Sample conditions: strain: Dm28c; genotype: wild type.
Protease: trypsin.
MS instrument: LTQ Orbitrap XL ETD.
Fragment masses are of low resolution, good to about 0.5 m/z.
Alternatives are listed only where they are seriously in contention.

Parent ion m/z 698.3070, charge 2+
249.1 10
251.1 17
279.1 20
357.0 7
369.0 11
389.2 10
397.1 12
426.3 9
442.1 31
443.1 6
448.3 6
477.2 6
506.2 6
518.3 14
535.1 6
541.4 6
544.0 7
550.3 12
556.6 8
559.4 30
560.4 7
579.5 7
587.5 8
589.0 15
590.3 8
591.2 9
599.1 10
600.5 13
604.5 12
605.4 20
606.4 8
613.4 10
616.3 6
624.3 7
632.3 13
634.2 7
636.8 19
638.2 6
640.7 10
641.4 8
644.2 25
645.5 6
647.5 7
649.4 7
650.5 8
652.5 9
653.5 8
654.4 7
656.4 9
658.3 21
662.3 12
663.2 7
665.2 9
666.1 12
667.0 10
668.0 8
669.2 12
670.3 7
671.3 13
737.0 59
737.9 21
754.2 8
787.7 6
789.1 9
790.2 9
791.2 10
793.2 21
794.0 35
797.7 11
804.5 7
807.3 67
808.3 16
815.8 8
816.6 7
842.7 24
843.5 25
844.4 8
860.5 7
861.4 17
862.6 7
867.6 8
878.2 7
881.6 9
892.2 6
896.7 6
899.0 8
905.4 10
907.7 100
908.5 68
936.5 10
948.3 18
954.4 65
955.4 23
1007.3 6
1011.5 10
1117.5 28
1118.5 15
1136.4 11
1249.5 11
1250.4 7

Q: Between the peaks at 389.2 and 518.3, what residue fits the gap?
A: Difference 129.1, in line with glutamate (E) (residue mass 129.0).

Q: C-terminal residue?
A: Residue: arginine (R).

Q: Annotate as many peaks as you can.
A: 251.1 is a2, 279.1 is b2, 389.2 is y3, 442.1 is b3, 443.1 is b3 13C, 518.3 is y4, 559.4 is y9++, 605.4 is y5, 606.4 is y5 13C, 791.2 is b6, 807.3 is y7, 808.3 is y7 13C, 878.2 is b7, 954.4 is y8, 955.4 is y8 13C, 1007.3 is b8, 1117.5 is y9, 1118.5 is y9 13C

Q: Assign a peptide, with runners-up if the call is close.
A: DYYFDSSETLR
ID confidence: high

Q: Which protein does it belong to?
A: Golgi/lysosome glycoprotein (TCDM_07983, V5BDE1), residues 247 to 257.

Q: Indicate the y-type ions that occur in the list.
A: y3, y4, y5, y7, y8 and y9.